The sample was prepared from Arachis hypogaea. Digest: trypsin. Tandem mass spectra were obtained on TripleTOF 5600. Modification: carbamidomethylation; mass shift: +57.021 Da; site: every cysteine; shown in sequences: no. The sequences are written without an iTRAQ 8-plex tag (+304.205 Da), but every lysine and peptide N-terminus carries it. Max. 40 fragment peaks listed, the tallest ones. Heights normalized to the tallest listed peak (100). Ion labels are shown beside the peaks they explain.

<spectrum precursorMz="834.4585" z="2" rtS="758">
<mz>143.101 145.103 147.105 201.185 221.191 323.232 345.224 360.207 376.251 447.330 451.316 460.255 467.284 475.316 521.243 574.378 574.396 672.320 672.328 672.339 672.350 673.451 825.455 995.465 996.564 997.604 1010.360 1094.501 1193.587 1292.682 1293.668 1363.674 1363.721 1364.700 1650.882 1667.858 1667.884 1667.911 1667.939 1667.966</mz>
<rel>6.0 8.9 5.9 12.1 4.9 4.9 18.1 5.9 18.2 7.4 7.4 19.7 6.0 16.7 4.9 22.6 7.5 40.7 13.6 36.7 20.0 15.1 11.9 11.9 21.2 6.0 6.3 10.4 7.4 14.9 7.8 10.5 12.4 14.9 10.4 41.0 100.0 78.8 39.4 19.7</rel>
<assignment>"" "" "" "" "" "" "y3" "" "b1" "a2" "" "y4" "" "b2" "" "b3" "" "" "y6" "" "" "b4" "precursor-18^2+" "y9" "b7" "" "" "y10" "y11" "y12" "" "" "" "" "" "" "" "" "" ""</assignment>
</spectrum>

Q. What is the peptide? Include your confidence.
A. AVVVHADPDDLGR, confident, 99%

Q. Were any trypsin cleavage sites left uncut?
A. No missed cleavages.

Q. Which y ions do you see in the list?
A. y3, y4, y6, y9, y10, y11 and y12.

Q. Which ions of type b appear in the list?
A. b1, b2, b3, b4 and b7.